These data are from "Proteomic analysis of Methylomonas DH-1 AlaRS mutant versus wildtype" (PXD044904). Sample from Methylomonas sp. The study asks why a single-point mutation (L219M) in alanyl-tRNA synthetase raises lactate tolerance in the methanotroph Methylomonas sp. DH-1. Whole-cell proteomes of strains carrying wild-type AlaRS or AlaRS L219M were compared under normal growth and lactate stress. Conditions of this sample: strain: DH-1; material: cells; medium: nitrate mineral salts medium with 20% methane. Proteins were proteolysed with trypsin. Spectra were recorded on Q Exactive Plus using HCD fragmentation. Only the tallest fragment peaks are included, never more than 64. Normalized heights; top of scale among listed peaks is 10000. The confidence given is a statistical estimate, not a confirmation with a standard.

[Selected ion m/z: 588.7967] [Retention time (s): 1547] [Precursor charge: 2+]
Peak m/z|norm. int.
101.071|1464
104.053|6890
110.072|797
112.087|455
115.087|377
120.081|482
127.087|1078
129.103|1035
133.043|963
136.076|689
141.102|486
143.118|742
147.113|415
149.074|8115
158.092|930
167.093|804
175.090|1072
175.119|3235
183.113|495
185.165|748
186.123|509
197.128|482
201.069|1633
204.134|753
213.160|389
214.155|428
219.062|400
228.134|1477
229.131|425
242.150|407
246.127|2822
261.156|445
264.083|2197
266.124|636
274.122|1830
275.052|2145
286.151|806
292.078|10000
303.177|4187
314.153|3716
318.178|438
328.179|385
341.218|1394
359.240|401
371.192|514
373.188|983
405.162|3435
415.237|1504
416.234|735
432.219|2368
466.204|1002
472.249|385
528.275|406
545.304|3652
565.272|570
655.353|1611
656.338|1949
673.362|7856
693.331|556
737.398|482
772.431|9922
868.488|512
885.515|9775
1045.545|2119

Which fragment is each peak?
[(101.071, "immonium Q"), (104.053, "immonium M"), (112.087, "immonium R-NH3"), (133.043, "immonium C(cam)"), (158.092, "y1-NH3"), (175.119, "y1"), (185.165, "internal-LV-CO"), (213.160, "internal-LV"), (214.155, "internal-QI-CO"), (228.134, "internal-VQ"), (229.131, "y2-NH3"), (242.150, "internal-QI"), (246.127, "internal-C(+57.02)L-CO"), (264.083, "a2"), (274.122, "internal-C(+57.02)L"), (286.151, "y3-NH3"), (292.078, "b2"), (303.177, "y3"), (328.179, "y6-H2O++"), (341.218, "internal-LVQ"), (371.192, "internal-QIE"), (373.188, "internal-C(+57.02)LV"), (405.162, "b3"), (432.219, "y4"), (528.275, "y5-NH3"), (545.304, "y5"), (655.353, "y6-H2O"), (656.338, "y6-NH3"), (673.362, "y6"), (772.431, "y7"), (868.488, "y8-NH3"), (885.515, "y8"), (1045.545, "y9")]

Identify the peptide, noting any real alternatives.
MC(+57.02)LVQIEGAR (secure)

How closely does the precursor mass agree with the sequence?
A theoretical m/z of 588.7968 puts the error at -0.2 ppm.

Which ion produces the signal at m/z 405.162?
It is b3 at m/z 405.162: the first 3 residues (MCL), charge 1+.

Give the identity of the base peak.
The ion b2 gives the peak at m/z 292.078; it corresponds to the first 2 residues (MC), charge 1+.

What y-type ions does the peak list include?
y1, y3, y4, y5, y6, y7, y8 and y9.